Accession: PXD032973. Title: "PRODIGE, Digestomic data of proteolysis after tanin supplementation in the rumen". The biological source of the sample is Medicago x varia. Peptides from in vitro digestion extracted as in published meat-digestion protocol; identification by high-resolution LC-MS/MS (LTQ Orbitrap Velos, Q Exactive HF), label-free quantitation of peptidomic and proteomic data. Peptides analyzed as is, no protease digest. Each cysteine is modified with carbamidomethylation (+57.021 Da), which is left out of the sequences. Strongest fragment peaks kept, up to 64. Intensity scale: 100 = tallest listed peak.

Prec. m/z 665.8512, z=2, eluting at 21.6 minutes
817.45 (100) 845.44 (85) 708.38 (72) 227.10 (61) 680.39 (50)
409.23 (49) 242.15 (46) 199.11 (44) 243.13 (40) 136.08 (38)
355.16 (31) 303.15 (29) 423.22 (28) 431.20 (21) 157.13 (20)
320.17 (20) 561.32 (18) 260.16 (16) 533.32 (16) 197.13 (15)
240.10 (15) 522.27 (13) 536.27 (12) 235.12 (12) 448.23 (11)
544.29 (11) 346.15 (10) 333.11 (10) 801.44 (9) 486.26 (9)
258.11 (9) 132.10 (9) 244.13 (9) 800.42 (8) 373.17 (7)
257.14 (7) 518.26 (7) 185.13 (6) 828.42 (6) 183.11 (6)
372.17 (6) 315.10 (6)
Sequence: YRQLFHPEQL (very high)
PTMs: none; Formula: C62H91N17O16; Bond coverage: 7 of 9; Observed mass: 1329.688 Da; Order taken from the database: Y1-R2, P7-E8
What each peak is: 817.45: a6, 845.44: b6, 708.38: b5, 227.10: int PE, 680.39: a5, 242.15: y2-H2O, 199.11: int PE-CO, 243.13: y2-NH3, 136.08: immonium Y, 355.16: int PEQ, 303.15: b2-NH3, 423.22: b6++, 431.20: b3-NH3, 320.17: b2, 561.32: b4, 260.16: y2, 533.32: a4, 240.10: int EQ-H2O, 536.27: b8++, 235.12: int HP, 448.23: b3, 544.29: b4-NH3, 486.26: y4, 258.11: int EQ, 132.10: y1, 828.42: b6-NH3, 372.17: y3-NH3